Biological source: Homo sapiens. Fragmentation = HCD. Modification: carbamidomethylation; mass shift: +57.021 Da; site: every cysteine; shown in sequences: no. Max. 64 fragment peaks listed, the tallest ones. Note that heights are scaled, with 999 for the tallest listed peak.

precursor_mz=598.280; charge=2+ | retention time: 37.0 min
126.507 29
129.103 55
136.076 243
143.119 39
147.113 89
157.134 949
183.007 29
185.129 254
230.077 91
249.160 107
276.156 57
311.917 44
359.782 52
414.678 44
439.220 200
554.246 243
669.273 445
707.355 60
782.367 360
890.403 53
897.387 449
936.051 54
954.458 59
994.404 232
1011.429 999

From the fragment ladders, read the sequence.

Precursor m/z 598.280 at 2+ works out to 1194.545 Da neutral mass.

y ladder, read from the C-terminal end, beginning with water plus a proton (19.018):
y1 147.113: +128.095 = K
y2 276.156: +129.043 = E
y3 439.220: +163.064 = Y
y4 554.246: +115.026 = D
y5 669.273: +115.027 = D
y6 782.367: +113.094 = L/I
y7 897.387: +115.020 = D
y8 1011.429: +114.042 = N
Step from the final y ion to the whole peptide (MH+): 184.12 = a gap that could be A + L/I

Reading, N- to C-terminus: (184.12 Da)NDLDDYEK (unresolved stretches are given as masses). Read L as L or I.

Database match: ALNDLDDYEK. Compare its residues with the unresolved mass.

184.12 = AL (calculated 184.121)
Total: 1194.540 Da calculated, 1194.545 Da from the precursor.

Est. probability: 0.99
Labelled peaks:
y1-H2O 129.103
imm(Y) 136.076
y1 147.113
a2 157.134
b2 185.129
internal-ND 230.077
y2 276.156
y3 439.220
y4 554.246
y5 669.273
y6 782.367
y7 897.387
y8-NH3 994.404
y8 1011.429